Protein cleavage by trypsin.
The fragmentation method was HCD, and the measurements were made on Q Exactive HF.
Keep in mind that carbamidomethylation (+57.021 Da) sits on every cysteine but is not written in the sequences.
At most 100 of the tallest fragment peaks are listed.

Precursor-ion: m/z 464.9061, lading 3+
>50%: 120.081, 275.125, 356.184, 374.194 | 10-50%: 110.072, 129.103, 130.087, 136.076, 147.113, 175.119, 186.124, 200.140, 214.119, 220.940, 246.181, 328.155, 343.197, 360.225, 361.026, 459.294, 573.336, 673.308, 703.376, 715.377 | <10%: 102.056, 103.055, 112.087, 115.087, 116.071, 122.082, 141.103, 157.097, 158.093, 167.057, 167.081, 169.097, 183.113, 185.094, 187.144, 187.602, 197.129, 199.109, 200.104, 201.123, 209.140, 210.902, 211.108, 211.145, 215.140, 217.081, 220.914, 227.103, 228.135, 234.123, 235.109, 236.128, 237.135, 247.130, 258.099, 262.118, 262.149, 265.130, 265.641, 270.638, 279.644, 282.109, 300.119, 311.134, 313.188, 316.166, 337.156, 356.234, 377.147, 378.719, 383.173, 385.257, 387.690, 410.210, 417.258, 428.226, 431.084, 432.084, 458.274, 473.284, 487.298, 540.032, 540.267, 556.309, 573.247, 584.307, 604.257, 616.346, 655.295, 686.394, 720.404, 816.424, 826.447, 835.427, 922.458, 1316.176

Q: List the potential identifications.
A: {"HHVPSDFNVNVK": 0.99}

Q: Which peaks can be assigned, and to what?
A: immonium F = 120.08, b3-H2O = 356.18, b3 = 374.19, b2 = 275.13, y6-NH3 = 703.38, y1-H2O = 129.10, immonium H = 110.07, internal-NV = 214.12, y1 = 147.11, y3 = 360.23, y5 = 573.34, y4 = 459.29, b6 = 673.31, y1-NH3 = 130.09, y2 = 246.18, b6-H2O^2 = 328.16, y3-NH3 = 343.20, internal-NV-CO = 186.12, internal-HV = 237.14, y6 = 720.40, b6^2 = 337.16, internal-PSD = 300.12, internal-PSD-H2O = 282.11, internal-FN = 262.12, y5-NH3 = 556.31, internal-PS-CO = 157.10, y8 = 922.46, y7 = 835.43, b5-H2O^2 = 270.64, internal-PS = 185.09, internal-PS-H2O = 167.08, internal-VP = 197.13, a2 = 247.13, b6-H2O = 655.30, internal-HV-CO = 209.14, b4^2 = 236.13, internal-FN-CO = 234.12, b3^2 = 187.60, b5-H2O = 540.27, b5^2 = 279.64, internal-VNV = 313.19, internal-DFN = 377.15

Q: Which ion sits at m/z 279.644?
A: m/z 279.644 represents b5^2, namely the first 5 residues (HHVPS), charge 2+.